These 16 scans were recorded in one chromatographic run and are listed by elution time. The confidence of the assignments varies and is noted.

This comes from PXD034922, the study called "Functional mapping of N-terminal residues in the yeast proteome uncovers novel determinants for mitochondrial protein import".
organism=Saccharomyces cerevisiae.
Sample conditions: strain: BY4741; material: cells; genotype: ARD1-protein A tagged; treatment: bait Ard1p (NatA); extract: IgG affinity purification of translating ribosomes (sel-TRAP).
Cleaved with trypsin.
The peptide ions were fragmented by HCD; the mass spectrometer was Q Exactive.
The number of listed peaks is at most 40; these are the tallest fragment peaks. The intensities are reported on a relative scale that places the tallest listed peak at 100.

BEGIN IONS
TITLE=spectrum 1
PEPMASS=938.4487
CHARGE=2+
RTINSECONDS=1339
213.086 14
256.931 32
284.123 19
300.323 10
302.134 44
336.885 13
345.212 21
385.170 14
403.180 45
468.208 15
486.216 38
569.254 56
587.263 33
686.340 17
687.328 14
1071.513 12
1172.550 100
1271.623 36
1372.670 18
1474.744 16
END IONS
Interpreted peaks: {"y11": 1172.550, "b4": 403.180, "b3": 302.134, "b5-H2O": 486.216, "y12": 1271.623, "b6-H2O": 587.263, "y3": 345.212, "b3-H2O": 284.123, "y13": 1372.670, "b7-H2O": 686.340, "b2-H2O": 213.086, "b4-H2O": 385.170, "y10": 1071.513}
First choice: [+42.0106]-STATTTVTTSDQASHPTK
P(correct): 90%
Matched intensity: 72% | Bond coverage: 7 of 17 | Species: Saccharomyces cerevisiae

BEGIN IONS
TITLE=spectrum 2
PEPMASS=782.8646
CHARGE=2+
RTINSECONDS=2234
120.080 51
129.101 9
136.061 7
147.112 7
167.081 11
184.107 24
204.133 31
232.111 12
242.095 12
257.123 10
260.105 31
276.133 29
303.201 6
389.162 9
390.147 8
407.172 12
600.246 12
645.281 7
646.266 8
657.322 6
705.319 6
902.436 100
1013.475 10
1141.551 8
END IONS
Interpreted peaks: {"y8": 902.436, "immonium F": 120.080, "b2": 260.105, "y2": 204.133, "FQ internal": 276.133, "b2-H2O": 242.095, "PMQQD internal": 600.246, "b3": 407.172, "a2": 232.111, "QQ internal": 257.123, "y9-NH3": 1013.475, "b3-H2O": 389.162, "y1-H2O": 129.101, "b5-NH3": 646.266, "b3-NH3": 390.147, "b5-H2O": 645.281, "y1": 147.112, "y6-NH3": 657.322, "y3": 303.201}
First choice: QMFQQPMQQDVGK
P(correct): 99%
Matched intensity: 87% | Bond coverage: 6 of 12 | Species: Saccharomyces cerevisiae

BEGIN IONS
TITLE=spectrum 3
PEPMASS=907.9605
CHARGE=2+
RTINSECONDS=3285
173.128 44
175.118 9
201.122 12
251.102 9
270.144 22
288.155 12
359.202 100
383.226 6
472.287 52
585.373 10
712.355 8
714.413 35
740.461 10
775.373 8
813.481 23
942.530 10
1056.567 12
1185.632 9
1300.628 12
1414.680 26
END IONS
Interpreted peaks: {"y3": 359.202, "y4": 472.287, "a2": 173.128, "y6": 714.413, "y12": 1414.680, "y7": 813.481, "b3-H2O": 270.144, "y9": 1056.567, "y11": 1300.628, "b2": 201.122, "b3": 288.155, "y5": 585.373, "y8": 942.530, "y1": 175.118, "b4-H2O": 383.226}
First choice: SISLNDENEVEILPSR
P(correct): 99%
Matched intensity: 90% | Bond coverage: 12 of 15 | Species: Saccharomyces cerevisiae

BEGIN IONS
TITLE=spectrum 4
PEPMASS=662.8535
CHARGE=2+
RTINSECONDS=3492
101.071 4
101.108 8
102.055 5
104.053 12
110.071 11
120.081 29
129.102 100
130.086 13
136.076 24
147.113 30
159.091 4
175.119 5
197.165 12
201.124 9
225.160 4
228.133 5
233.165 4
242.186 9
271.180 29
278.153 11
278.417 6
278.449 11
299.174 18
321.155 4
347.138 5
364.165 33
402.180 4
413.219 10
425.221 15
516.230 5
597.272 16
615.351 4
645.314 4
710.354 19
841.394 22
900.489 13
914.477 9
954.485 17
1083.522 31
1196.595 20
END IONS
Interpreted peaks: {"y1-H2O": 129.102, "y9": 1083.522, "y1": 147.113, "immonium F": 120.081, "y7": 841.394, "y10": 1196.595, "y6": 710.354, "b5-H2O^2": 299.174, "y8": 954.485, "y5": 597.272, "y3": 425.221, "y1-NH3": 130.086, "b8": 900.489, "immonium M": 104.053, "y2": 278.153, "b2": 242.186, "a1": 101.108, "immonium E": 102.055, "b5": 615.351, "b2-NH3": 225.160}
First choice: KLEIMLGDFMK
P(correct): 99%
Matched intensity: 67% | Bond coverage: 9 of 10 | Species: Saccharomyces cerevisiae

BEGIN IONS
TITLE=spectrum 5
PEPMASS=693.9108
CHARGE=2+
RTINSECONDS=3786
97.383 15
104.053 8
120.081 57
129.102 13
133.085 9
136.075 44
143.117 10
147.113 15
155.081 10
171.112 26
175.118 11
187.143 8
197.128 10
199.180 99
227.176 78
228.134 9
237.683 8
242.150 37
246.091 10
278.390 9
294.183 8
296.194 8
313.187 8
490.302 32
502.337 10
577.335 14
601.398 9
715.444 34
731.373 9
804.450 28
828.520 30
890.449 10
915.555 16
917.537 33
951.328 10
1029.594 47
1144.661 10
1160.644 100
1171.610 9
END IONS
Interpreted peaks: {"y10": 1160.644, "a2": 199.180, "b2": 227.176, "y9": 1029.594, "y6": 715.444, "y7": 828.520, "y8": 915.555, "y1": 175.118, "MN internal": 246.091, "y4": 502.337, "IN internal": 228.134, "y5": 601.398, "immonium M": 104.053}
First choice: IIMNSINVLLTR
P(correct): 99%
Matched intensity: 50% | Bond coverage: 8 of 11 | Species: Saccharomyces cerevisiae

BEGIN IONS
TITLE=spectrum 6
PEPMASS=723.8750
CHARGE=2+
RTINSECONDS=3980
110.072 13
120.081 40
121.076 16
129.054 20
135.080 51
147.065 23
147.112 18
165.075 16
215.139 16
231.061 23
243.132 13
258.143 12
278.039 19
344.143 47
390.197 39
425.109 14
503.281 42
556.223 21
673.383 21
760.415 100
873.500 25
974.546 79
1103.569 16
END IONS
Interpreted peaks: {"y7": 760.415, "y9": 974.546, "b3": 344.143, "y4": 503.281, "y3": 390.197, "y8": 873.500, "b2": 231.061, "y6": 673.383, "b5-H2O": 556.223, "y1": 147.112, "TI internal": 215.139, "LE internal": 243.132, "y2-H2O": 258.143}
First choice: DDLETISGILNEK
P(correct): 90%
Matched intensity: 66% | Bond coverage: 9 of 12 | Species: Saccharomyces cerevisiae

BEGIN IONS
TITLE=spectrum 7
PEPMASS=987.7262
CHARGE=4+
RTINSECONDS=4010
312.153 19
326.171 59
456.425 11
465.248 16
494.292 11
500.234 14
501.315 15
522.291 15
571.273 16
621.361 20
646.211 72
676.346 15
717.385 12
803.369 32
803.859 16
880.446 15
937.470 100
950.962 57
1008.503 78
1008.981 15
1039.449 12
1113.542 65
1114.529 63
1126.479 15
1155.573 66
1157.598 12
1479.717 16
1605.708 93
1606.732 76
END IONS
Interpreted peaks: {"y20^2": 1113.542, "PID internal": 326.171, "y17^2": 950.962, "y14^2": 803.369, "PIDPVV internal": 621.361, "DPV internal": 312.153, "y4": 465.248, "PIDPV internal": 522.291, "b11": 1126.479, "b10": 1039.449}
First choice: ANSSQGSLMYSPSVEALPIDPVVPQVHETGYNDFGNK
P(correct): 60%
Also possible: something else 40%

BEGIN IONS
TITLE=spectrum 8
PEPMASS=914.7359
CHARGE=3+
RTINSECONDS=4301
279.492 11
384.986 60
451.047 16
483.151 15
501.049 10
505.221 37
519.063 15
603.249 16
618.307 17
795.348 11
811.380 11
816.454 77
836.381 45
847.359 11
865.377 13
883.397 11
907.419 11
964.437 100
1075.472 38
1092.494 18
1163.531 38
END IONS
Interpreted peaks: {"y9": 964.437, "y7": 836.381, "y10-NH3": 1075.472, "y11": 1163.531, "y4": 505.221, "y10": 1092.494, "y5": 618.307, "y8": 907.419}
First choice: FSEYTSSVSEEFWAQGASMINEDK
P(correct): 90%
Matched intensity: 52% | Bond coverage: 7 of 23 | Species: Saccharomyces cerevisiae

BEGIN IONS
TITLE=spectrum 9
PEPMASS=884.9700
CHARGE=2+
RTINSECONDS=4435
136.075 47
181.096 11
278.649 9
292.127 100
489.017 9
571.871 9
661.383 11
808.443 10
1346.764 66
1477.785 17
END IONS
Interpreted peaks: {"b2": 292.127, "y12": 1346.764, "immonium Y": 136.075, "y13": 1477.785, "y6": 661.383, "y7": 808.443}
First choice: YQMPLSQLFSLNTVK
P(correct): 90%
Matched intensity: 87% | Bond coverage: 4 of 14 | Species: Saccharomyces cerevisiae

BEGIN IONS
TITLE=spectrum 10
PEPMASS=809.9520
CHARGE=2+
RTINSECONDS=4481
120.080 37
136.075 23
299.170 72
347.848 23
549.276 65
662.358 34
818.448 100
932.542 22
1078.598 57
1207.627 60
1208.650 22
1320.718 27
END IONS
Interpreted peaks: {"y7": 818.448, "b3": 299.170, "y4": 549.276, "y9": 1078.598, "immonium F": 120.080, "y5": 662.358, "y11": 1320.718, "immonium Y": 136.075}
First choice: GIQIEFLGVLPNYR
P(correct): 90%
Matched intensity: 77% | Bond coverage: 5 of 13 | Species: Saccharomyces cerevisiae

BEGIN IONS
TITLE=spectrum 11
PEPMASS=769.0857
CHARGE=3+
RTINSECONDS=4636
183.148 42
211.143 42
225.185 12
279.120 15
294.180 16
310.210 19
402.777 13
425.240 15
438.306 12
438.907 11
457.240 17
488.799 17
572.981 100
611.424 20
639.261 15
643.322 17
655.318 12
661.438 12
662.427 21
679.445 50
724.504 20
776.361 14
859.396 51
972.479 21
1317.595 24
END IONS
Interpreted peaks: {"y6": 859.396, "b6": 679.445, "y10": 1317.595, "b6-NH3": 662.427, "y7": 972.479, "PLV internal": 310.210, "y3": 457.240, "y4": 643.322, "y2": 294.180, "PLVD internal": 425.240, "b6-H2O": 661.438, "KPLV internal": 438.306}
First choice: QLKPLVPLVDETLSEWYFK
P(correct): 90%
Matched intensity: 45% | Bond coverage: 7 of 18 | Species: Saccharomyces cerevisiae

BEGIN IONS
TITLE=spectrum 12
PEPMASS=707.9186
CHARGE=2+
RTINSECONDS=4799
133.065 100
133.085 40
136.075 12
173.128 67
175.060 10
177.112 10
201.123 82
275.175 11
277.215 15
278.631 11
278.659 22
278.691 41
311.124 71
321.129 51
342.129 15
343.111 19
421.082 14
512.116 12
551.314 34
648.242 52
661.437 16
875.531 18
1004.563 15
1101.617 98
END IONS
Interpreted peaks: {"y9": 1101.617, "b2": 201.123, "a2": 173.128, "y9^2": 551.314, "y7": 875.531, "y5": 661.437, "y8": 1004.563, "PED internal": 342.129}
First choice: SILPEDVIFLIR
P(correct): 90%
Matched intensity: 41% | Bond coverage: 5 of 11 | Species: Saccharomyces cerevisiae

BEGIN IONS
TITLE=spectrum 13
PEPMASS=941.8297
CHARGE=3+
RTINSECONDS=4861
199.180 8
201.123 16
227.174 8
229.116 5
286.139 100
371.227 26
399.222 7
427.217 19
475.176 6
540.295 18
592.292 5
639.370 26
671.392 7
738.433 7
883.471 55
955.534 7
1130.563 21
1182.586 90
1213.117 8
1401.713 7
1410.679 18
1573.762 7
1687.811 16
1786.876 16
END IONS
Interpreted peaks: {"b3": 286.139, "y10": 1182.586, "y7": 883.471, "PTVELV internal": 639.370, "a4": 371.227, "DIPT internal": 427.217, "y12": 1410.679, "TV internal": 201.123, "y15": 1786.876, "y14": 1687.811, "y21^2": 1213.117, "b4": 399.222, "y13": 1573.762, "y5": 671.392, "LD internal": 229.116}
First choice: GLDIPTVELVVNYDIPSDPDVFIHR
P(correct): 90%
Matched intensity: 83% | Bond coverage: 9 of 24 | Species: Saccharomyces cerevisiae

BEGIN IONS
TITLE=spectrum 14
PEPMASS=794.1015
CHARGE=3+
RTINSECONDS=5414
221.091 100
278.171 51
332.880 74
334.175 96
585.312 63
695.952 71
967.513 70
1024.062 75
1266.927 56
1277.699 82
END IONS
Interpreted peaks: {"b2": 221.091, "b3": 334.175, "y11": 1277.699, "y18^2": 1024.062, "y17^2": 967.513, "y5": 585.312}
First choice: YGILSIDDLIHEIITVGPHFK
P(correct): 90%
Matched intensity: 66% | Bond coverage: 5 of 20

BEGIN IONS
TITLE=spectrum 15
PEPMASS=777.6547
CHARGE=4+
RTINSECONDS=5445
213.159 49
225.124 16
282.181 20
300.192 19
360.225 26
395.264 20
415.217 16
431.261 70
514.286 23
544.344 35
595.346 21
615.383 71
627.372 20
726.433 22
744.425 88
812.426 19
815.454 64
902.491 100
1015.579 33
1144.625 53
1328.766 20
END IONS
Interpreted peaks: {"y9": 902.491, "y7": 744.425, "y6": 615.383, "y4": 431.261, "y8": 815.454, "y11": 1144.625, "b2": 213.159, "y5": 544.344, "y10": 1015.579, "y3": 360.225, "b7": 726.433, "b3-H2O": 282.181, "b6": 627.372, "b4-H2O": 395.264, "b3": 300.192, "SIVD internal": 415.217}
First choice: VISIVDVSYGGENGFNQAIELSAEALANVK
P(correct): 90%
Matched intensity: 88% | Bond coverage: 13 of 29 | Species: Saccharomyces cerevisiae

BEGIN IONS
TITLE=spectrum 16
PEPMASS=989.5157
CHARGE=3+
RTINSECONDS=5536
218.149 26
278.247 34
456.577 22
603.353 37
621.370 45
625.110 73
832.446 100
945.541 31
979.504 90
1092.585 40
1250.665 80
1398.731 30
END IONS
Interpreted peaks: {"y8": 832.446, "y9": 979.504, "y12": 1250.665, "b6": 621.370, "y10": 1092.585, "b6-H2O": 603.353, "b9": 945.541, "y2": 218.149}
First choice: LAHVTVPNLYQDAFFSALFAEDSLVAK
P(correct): 90%
Matched intensity: 74% | Bond coverage: 7 of 26 | Species: Saccharomyces cerevisiae